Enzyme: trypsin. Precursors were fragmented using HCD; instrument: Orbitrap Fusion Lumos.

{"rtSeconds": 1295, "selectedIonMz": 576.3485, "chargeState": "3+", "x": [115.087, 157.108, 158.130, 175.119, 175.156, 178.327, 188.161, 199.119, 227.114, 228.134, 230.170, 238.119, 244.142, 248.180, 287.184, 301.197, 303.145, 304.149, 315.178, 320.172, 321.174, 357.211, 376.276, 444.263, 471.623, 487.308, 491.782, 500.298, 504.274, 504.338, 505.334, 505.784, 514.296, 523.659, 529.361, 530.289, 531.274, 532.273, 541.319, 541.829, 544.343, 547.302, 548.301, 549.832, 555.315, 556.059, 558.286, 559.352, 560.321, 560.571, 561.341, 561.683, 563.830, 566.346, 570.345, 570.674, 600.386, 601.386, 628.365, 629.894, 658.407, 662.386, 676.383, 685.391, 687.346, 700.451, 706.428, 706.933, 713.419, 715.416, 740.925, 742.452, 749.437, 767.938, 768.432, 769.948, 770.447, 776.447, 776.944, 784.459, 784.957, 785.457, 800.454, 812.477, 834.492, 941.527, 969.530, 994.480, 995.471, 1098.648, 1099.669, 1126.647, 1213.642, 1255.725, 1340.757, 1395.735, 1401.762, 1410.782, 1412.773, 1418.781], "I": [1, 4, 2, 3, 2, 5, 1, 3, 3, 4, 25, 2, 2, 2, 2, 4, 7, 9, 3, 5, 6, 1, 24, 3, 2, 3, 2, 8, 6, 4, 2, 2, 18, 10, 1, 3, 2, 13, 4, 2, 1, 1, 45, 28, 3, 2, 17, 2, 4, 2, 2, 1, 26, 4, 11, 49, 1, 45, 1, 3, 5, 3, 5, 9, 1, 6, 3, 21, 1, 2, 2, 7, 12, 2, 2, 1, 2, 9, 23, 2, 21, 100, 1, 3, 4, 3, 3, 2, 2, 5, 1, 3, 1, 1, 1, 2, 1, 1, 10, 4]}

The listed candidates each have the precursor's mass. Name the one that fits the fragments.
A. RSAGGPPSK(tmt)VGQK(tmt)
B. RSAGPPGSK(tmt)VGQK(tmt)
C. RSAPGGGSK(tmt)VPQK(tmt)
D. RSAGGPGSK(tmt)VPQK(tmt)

RSAPGGGSK(tmt)VPQK(tmt), candidate C. Matched b and y ions stand at 8 for A, 8 for B, 16 for C and 14 for D.

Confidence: 99%
Fragment matches:
ion	m/z
b(2)-NH3+	227.114
tag ion	230.170
b(2)+	244.142
a(3)+	287.184
y(3)++	301.197
b(3)+	315.178
y(1)+	376.276
y(10)+++	471.623
y(2)-NH3+	487.308
y(2)+	504.338
b(9)-NH3++	505.784
b(9)++	514.296
y(5)++	529.361
b(10)-NH3++	555.315
b(10)++	563.830
p-H2O+++	570.345
p-NH3+++	570.674
y(3)+	601.386
y(8)++	629.894
y(9)++	658.407
b(12)++	676.383
y(4)+	700.451
y(10)++	706.933
internal PGGGSK(tmt)	713.419
y(11)++	742.452
b(10)+	1126.647